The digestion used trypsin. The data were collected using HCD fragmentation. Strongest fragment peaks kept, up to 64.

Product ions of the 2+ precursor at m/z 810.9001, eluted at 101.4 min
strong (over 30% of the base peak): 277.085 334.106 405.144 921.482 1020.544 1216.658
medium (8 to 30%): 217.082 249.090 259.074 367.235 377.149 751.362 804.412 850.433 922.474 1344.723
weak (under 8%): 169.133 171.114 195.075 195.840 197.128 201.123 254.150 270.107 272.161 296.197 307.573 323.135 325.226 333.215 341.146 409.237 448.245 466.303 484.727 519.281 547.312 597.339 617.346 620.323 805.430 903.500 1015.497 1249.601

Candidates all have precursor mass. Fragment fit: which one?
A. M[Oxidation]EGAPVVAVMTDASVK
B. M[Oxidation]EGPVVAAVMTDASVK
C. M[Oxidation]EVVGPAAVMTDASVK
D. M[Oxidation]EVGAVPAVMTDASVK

Candidate A, M[Oxidation]EGAPVVAVMTDASVK.

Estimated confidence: confident
Labelled peaks:
333.215	y3 +SVK
519.281	y5 +DA
620.323	y6 +T
751.362	y7 +M
850.433	y8 +V
921.482	y9 +A
1020.544	y10 +V
1216.658	y12 +PV
1344.723	y14 +GA
277.085	b2 +M[Oxidation]E
334.106	b3 +G
405.144	b4 +A
259.074	b2-18
270.107	b3-64
341.146	b4-64
249.090	a2
377.149	a4
169.133	internal PV-28
171.114	internal VA
197.128	internal PV
217.082	internal TD
296.197	internal PVV
367.235	internal APVV
466.303	internal PVVAV
597.339	internal PVVAVM